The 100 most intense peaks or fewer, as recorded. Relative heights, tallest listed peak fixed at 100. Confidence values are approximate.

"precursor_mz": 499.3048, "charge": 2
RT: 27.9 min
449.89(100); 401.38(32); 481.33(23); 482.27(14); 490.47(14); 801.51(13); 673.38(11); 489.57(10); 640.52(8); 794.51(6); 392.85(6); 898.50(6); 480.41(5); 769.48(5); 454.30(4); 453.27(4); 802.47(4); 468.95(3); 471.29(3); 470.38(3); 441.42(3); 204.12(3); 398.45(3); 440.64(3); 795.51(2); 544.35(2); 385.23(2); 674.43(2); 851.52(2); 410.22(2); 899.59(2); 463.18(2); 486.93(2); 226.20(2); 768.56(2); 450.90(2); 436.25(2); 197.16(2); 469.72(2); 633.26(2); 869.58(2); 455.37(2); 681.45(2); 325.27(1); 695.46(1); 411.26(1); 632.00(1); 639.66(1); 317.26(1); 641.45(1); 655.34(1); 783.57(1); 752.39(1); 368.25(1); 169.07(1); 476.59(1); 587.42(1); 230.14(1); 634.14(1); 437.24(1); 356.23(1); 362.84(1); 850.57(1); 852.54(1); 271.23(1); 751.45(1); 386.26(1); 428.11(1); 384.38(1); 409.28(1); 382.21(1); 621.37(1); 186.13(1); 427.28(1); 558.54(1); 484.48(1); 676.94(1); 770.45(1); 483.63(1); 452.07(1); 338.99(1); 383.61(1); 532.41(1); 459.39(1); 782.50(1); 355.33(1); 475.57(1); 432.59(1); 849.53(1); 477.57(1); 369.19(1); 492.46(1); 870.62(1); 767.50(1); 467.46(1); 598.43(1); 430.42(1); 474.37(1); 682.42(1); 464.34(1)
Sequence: VPKENLLGK
Assignment confidence: firm
Other candidates: -
Modifications: none
Elemental formula: C45H80N12O13
Cleavages seen: 6 of 8
Protein match: Acyl-CoA dehydrogenase, short-chain specific (acdB, Q188I5)
Neutral mass: 996.595 Da
Residues whose order the peaks leave open: N5-L7
Assignments: 449.89 y8++ | 401.38 y7++ | 490.47 precursor-H2O++ | 801.51 y7 | 673.38 y6 | 794.51 b7 | 898.50 y8 | 454.30 b4 | 802.47 y7 iso1 | 204.12 y2 | 795.51 b7 iso1 | 544.35 y5 | 674.43 y6 iso1 | 851.52 b8 | 899.59 y8 iso1 | 455.37 b4 iso1 | 852.54 b8 iso1

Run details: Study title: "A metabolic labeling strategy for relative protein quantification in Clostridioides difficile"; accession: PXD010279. The sample material stems from Clostridioides difficile 630. The study establishes 15N metabolic labeling for relative protein quantification in Clostridioides difficile 630Δerm. Cytosolic proteomes of cells grown in complex medium (BHI) and two minimal media (CDMM, CDCM), harvested in late exponential and early stationary phase in biological triplicates, were spiked with a 15N-labelled heavy standard and compared with label-free quantification (NSAF, LFQ). Sample conditions: strain: 630Δerm; material: cells; extract: cytosolic protein fraction; medium: brain heart infusion (BHI) complex medium; time: late exponential phase; internal standard: 15N-labelled cells grown on 15N-CDCM. Proteolytic enzyme: trypsin. Fragmentation was carried out by CID, with LTQ Orbitrap Velos as the instrument. Low-resolution MS/MS; allow 0.5 m/z on fragment masses.